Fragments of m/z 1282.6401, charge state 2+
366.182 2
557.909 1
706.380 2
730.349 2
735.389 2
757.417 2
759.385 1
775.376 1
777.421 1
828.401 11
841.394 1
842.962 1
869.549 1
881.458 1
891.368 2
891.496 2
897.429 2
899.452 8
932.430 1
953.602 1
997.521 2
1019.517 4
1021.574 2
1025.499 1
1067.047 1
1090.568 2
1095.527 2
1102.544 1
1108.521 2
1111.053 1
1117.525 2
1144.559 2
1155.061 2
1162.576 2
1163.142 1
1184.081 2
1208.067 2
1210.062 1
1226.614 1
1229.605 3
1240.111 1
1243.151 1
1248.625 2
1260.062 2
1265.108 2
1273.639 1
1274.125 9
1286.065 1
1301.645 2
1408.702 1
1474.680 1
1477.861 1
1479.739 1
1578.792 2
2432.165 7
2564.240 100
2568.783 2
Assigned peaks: 706.380 [y6] | 777.421 [y7] | 1019.517 [y9] | 1090.568 [y10] | 1248.625 [y12] | 1578.792 [y16] | 899.452 [b10] | 1229.605 [b14] | 1144.559 [y11-NH3] | 1208.067 [b26-H2O++] | 1273.639 [precursor-H2O++] | 1274.125 [precursor-NH3++] | 2564.240 [precursor]
Top candidate: TVQTAAANAASTAASSAAQNAFKGNQI
Match confidence: 90%
Other possibilities: none
Modified residues: none | Formula: C106H174N34O40 | Theoretical neutral mass: 2563.2627 Da | Error: +1.2 ppm | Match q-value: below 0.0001 | Protein match: Secretory carrier-associated membrane protein 1 (SCAMP1, O15126) | Protein positions: 312-338 | Taxon: Homo sapiens

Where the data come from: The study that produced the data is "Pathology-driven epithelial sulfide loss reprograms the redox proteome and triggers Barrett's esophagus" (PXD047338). The sample originates from Homo sapiens. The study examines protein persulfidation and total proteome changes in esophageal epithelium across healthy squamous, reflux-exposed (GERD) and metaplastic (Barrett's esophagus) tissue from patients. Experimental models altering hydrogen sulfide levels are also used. Sample details: material: esophageal biopsy. enzyme=trypsin. Instrument | timsTOF Pro 2.